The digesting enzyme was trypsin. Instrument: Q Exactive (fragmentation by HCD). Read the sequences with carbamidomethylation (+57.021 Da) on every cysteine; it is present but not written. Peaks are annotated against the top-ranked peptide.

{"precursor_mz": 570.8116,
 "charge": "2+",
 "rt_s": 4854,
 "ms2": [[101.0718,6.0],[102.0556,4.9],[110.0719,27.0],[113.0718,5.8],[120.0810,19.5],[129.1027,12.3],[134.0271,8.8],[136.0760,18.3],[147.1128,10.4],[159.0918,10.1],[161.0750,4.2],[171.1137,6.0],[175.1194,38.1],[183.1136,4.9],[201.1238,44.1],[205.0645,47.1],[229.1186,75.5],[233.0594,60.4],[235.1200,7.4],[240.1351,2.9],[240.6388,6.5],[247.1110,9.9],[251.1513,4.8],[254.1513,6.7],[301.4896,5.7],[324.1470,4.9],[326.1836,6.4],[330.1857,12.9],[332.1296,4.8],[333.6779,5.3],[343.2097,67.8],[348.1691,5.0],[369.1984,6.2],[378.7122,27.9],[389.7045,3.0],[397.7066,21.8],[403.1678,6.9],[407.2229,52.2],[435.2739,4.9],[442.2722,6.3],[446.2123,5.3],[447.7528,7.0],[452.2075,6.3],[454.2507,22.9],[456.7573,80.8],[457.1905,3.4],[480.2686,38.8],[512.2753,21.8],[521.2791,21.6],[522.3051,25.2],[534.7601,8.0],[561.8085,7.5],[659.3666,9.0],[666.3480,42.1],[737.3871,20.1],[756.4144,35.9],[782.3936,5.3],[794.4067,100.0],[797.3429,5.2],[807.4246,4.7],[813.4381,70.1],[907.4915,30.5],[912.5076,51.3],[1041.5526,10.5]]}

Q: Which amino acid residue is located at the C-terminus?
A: R (arginine).

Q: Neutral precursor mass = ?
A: The calculation (m/z − 1.00728) × 2 returns 1139.609 Da.

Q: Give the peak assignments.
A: 175.1194: y1 +R, 435.2739: y3 +FI, 522.3051: y4 +S, 659.3666: y5 +H, 330.1857: y5²⁺, 756.4144: y6 +P, 378.7122: y6²⁺, 813.4381: y7 +G, 407.2229: y7²⁺, 912.5076: y8 +V, 456.7573: y8²⁺, 1041.5526: y9 +E, 521.2791: y9²⁺, 229.1186: b2 +VE, 447.7528: y8-H2O²⁺, 512.2753: y9-H2O²⁺, 201.1238: a2, 561.8085: precursor-H2O²⁺, 235.1200: int(PH), 254.1513: int(VGP), 102.0556: immonium E, 110.0719: immonium H, 120.0810: immonium F

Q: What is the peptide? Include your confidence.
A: VEVGPHSFIR - 0.99

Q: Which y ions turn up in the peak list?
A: y1, y3, y4, y5, y6, y7, y8 and y9.

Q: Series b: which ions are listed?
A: b2.

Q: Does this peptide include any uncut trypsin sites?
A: Zero.